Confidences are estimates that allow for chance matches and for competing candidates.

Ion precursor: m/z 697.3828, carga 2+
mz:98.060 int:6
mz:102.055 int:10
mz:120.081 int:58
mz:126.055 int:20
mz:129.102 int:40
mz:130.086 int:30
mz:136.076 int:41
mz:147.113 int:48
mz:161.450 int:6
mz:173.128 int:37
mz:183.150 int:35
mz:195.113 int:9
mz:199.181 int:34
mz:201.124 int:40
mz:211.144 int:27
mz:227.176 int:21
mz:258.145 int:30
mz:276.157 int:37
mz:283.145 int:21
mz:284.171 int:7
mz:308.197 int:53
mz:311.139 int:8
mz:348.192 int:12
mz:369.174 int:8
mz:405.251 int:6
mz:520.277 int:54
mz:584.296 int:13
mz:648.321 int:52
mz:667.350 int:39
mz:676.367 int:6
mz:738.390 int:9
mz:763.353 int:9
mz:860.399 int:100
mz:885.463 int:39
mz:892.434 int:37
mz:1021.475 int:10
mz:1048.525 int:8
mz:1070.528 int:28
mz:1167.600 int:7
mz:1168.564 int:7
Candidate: LLPPLPN[Deamidated]GVSEEK, confident, 98%
Mass error: +0.7 ppm | Explained intensity: 55% | Bond coverage: 7 of 12 | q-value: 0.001 | From protein: ATP-dependent protease ATPase subunit HslU (hslU, O25254) | Location: 137-149 | Taxon: Helicobacter pylori | Precursor neutral mass: 1392.751 Da
Ion assignments: {"102.055": "imm(E)", "129.102": "y1-H2O", "130.086": "y1-NH3", "147.113": "y1", "199.181": "a2", "227.176": "b2", "258.145": "y2-H2O", "276.157": "y2", "308.197": "internal LPP", "369.174": "internal PN[Deamidated]GV", "405.251": "internal PPLP", "520.277": "internal PPLPN[Deamidated]", "584.296": "y11²⁺", "648.321": "y6", "763.353": "y7", "860.399": "y8", "1070.528": "y10", "1167.600": "y11"}

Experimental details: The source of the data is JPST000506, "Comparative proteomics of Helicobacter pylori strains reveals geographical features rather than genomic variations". Conditions of this sample: organism: Helicobacter pylori. enzyme=trypsin.